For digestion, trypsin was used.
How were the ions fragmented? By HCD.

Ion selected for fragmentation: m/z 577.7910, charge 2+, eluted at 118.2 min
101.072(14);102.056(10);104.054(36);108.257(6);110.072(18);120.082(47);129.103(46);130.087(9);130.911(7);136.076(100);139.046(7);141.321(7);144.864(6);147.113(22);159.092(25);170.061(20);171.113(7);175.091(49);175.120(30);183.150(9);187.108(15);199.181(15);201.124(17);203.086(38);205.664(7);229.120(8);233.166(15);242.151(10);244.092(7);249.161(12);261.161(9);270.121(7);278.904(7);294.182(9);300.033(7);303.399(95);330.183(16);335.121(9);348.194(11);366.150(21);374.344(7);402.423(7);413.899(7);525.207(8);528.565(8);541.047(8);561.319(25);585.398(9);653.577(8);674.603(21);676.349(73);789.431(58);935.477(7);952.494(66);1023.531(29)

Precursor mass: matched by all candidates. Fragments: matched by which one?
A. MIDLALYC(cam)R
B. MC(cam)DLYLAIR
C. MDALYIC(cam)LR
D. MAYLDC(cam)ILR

(D)
Ion matches (b and y): 2 for A, 2 for B, 3 for C and 8 for D.

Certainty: near certain
What each peak is: y1 = 175.120; y4 = 561.319; y5 = 676.349; y6 = 789.431; y7 = 952.494; y8 = 1023.531; b2 = 203.086; b3 = 366.150; y7-NH3 = 935.477; a2 = 175.091; int(LD-CO) = 201.124; int(LD) = 229.120; int(AYL) = 348.194; M immonium = 104.054; Y immonium = 136.076